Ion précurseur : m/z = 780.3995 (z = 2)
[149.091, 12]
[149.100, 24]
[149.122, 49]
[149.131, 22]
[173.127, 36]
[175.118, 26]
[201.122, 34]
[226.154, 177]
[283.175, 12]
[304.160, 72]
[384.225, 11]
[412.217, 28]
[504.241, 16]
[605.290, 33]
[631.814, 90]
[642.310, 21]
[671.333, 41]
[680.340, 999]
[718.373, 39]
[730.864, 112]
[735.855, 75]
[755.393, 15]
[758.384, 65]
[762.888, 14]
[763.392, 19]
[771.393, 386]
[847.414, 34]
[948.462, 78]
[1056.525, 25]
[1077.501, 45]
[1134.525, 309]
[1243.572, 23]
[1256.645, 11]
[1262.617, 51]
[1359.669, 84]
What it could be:
* VTPKGETELTAEER [0.99]
Modified residues: none
Formula: C65H110N18O26
Calculated monoisotopic mass: 1558.7839 Da
Precursor mass error: +0.4 ppm
Matched intensity: 89%
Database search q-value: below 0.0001
Neutral mass: 1558.784 Da
Stretches of unproven order: A11-E12
Assignments:
[149.091, 12] <?>
[149.100, 24] <?>
[149.122, 49] <?>
[149.131, 22] <?>
[173.127, 36] <a2>
[175.118, 26] <y1>
[201.122, 34] <b2>
[226.154, 177] <int PK>
[283.175, 12] <int PKG>
[304.160, 72] <y2>
[384.225, 11] <int TPKG>
[412.217, 28] <int PKGE>
[504.241, 16] <y4>
[605.290, 33] <y5>
[631.814, 90] <y11^2+>
[642.310, 21] <int PKGETE>
[671.333, 41] <y12-H2O^2+>
[680.340, 999] <y12^2+>
[718.373, 39] <y6>
[730.864, 112] <y13^2+>
[735.855, 75] <?>
[755.393, 15] <?>
[758.384, 65] <?>
[762.888, 14] <?>
[763.392, 19] <?>
[771.393, 386] <p-H2O^2+>
[847.414, 34] <y7>
[948.462, 78] <y8>
[1056.525, 25] <?>
[1077.501, 45] <y9>
[1134.525, 309] <y10>
[1243.572, 23] <?>
[1256.645, 11] <b12>
[1262.617, 51] <y11>
[1359.669, 84] <y12>

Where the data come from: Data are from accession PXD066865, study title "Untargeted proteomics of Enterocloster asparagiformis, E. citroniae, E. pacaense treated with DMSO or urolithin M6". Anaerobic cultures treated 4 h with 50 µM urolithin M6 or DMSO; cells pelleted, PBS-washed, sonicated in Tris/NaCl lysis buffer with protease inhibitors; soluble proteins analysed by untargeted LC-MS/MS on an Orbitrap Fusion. Sample conditions: material: cell lysate; treatment: vehicle (DMSO); time: 4 h. Protease for the digest: trypsin. MS used: Orbitrap Fusion.